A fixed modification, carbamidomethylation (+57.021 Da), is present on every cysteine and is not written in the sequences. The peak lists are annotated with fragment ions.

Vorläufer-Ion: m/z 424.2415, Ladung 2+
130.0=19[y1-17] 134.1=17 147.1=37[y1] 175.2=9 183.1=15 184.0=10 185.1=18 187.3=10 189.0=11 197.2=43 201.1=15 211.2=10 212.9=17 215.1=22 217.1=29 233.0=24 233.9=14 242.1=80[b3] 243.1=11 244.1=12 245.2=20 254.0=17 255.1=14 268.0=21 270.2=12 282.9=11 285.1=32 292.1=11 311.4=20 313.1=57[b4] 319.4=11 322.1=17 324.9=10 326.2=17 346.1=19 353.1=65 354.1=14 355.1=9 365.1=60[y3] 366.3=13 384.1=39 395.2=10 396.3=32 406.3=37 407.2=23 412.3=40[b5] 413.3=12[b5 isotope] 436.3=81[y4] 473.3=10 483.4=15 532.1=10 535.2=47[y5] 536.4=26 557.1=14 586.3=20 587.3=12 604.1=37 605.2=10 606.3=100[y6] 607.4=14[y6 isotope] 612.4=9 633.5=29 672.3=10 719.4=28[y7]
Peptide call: AGLAVASMK
Estimated probability: 0.99
Could also be: n/a
Mods: none
Bonds covered: 6 of 8
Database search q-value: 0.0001
Species: Escherichia coli
Order taken from the database: A1-G2, S7-M8

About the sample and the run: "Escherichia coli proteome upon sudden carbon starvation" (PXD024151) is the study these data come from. Sample species: Escherichia coli. Sample details: material: cells. Proteolysis was carried out with trypsin. MS/MS on LTQ Orbitrap Elite, fragmentation by CID. Fragment tolerance: 0.5 m/z.